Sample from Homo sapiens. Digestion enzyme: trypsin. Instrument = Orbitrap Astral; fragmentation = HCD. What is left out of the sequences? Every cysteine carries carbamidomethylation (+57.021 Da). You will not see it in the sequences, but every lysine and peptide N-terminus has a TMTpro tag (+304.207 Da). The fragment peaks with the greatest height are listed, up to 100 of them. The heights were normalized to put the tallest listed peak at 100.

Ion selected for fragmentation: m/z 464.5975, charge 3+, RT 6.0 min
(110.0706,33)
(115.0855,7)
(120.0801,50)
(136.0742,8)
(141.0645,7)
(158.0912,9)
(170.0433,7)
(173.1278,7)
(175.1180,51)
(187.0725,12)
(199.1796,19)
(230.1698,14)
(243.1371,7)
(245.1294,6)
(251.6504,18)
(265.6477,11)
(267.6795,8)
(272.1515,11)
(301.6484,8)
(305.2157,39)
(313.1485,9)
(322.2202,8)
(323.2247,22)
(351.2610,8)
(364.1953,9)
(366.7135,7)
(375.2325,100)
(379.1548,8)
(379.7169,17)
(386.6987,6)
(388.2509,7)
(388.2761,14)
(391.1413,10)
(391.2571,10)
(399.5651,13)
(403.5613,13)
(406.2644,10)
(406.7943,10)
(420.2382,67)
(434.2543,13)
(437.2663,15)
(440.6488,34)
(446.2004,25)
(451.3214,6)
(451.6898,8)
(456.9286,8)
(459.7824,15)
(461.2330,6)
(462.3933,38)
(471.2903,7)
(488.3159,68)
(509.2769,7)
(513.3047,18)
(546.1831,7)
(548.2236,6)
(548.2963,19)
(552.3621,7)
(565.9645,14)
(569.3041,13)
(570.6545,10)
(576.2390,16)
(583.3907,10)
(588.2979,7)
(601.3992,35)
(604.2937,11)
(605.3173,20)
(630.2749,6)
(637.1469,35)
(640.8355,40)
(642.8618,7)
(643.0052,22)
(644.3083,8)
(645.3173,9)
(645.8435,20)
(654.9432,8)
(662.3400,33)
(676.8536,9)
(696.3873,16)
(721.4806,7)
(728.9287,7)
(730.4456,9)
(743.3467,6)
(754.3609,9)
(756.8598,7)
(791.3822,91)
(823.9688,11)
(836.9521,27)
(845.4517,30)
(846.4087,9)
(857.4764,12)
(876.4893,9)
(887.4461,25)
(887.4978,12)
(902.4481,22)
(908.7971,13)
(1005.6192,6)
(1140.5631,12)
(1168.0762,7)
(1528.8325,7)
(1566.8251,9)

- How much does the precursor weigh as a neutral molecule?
  The expression (m/z − 1.00728) × 3 evaluates to 1390.771 Da.

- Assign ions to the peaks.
  175.1180,y1+
375.2325,y3+
488.3159,y4+
601.3992,y5+
730.4456,y6+
420.2382,b1+
548.2963,b2+
605.3173,b3+
662.3400,b4+
791.3822,b5+
158.0912,y1-NH3+
471.2903,y4-NH3+
583.3907,y5-H2O+
645.3173,b4-NH3+
696.3873,p++

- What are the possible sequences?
  DQGGELLSLR
Confidence: 99%